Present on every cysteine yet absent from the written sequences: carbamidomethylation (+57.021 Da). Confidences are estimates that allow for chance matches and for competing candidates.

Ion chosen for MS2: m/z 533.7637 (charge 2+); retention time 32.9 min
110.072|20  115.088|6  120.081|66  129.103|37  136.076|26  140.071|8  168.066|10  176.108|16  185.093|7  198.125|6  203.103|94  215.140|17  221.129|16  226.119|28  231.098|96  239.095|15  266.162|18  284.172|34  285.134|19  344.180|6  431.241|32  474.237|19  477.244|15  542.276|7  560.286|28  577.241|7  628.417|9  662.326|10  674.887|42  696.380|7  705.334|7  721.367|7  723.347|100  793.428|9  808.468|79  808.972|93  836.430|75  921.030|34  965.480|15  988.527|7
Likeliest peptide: TEIYEFHK, probability 0.99
Formula: C50H71N11O15; Observed mass: 1065.513 Da; Residues whose order the peaks leave open: H7-K8
Labelled peaks:
110.072|20 [imm H]  115.088|6 [unknown]  120.081|66 [imm F]  129.103|37 [y1-H2O]  136.076|26 [imm Y]  140.071|8 [unknown]  168.066|10 [unknown]  176.108|16 [unknown]  185.093|7 [unknown]  198.125|6 [unknown]  203.103|94 [a2]  215.140|17 [unknown]  221.129|16 [unknown]  226.119|28 [unknown]  231.098|96 [b2]  239.095|15 [unknown]  266.162|18 [y2-H2O]  284.172|34 [y2]  285.134|19 [int. FH]  344.180|6 [b3]  431.241|32 [y3]  474.237|19 [y7-H2O++]  477.244|15 [unknown]  542.276|7 [y4-H2O]  560.286|28 [y4]  577.241|7 [int. YEFH]  628.417|9 [unknown]  662.326|10 [unknown]  674.887|42 [unknown]  696.380|7 [unknown]  705.334|7 [y5-H2O]  721.367|7 [unknown]  723.347|100 [y5]  793.428|9 [unknown]  808.468|79 [unknown]  808.972|93 [unknown]  836.430|75 [y6]  921.030|34 [unknown]  965.480|15 [y7]  988.527|7 [unknown]

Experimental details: Origin (species): Homo sapiens. These are HCD spectra.